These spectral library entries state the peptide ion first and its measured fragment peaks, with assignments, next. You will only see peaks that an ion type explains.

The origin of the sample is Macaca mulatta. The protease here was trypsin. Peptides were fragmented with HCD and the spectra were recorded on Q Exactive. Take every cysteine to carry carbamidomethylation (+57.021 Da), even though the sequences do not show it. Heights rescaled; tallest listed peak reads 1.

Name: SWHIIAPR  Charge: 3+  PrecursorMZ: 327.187
    110.072/0.669 "immonium H"
    158.093/0.051 "y1-NH3"
    159.092/0.230 "immonium W"
    175.119/0.684 "y1"
    223.155/0.232 "internal-HI-CO"
    246.125/0.154 "a2"
    251.151/0.206 "internal-HI"
    255.145/0.201 "y2-NH3"
    272.171/0.968 "y2"
    324.146/0.467 "internal-WH"
    343.208/1.000 "y3"
    353.720/0.428 "y6++"
    393.169/0.130 "b3-H2O"
    411.177/0.733 "b3"
    437.230/0.169 "internal-WHI"
    438.246/0.365 "y7-NH3++"
    446.760/0.051 "y7++"
    456.293/0.763 "y4"
    524.261/0.211 "b4"
    569.376/0.622 "y5"
Posterior probability: 0.99